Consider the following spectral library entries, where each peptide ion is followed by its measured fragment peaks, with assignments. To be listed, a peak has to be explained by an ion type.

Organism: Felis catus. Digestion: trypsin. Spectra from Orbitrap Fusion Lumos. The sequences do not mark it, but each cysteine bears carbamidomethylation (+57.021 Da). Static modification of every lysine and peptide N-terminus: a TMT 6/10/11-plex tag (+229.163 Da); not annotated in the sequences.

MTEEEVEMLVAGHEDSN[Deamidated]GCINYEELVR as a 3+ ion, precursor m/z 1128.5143
102.055 5 imm E
104.053 15 imm M
110.071 44 imm H
175.118 21 y1
195.087 18 internal GH
230.169 20 whole tag
324.130 12 internal GHE
361.210 15 b1
387.271 10 y3
462.258 9 b2
692.344 9 a4
720.344 15 b4
808.418 9 y6
821.395 11 a5
849.384 81 b5
907.923 10 b14^2+
922.462 22 y7
948.455 32 b6
1035.540 12 y8
1077.495 100 b7
1208.535 59 b8
1252.596 56 y10
1321.622 28 b9
1367.626 10 y11
1368.632 11 y11 iso1
1454.661 20 y12
Reliability: confident, 99%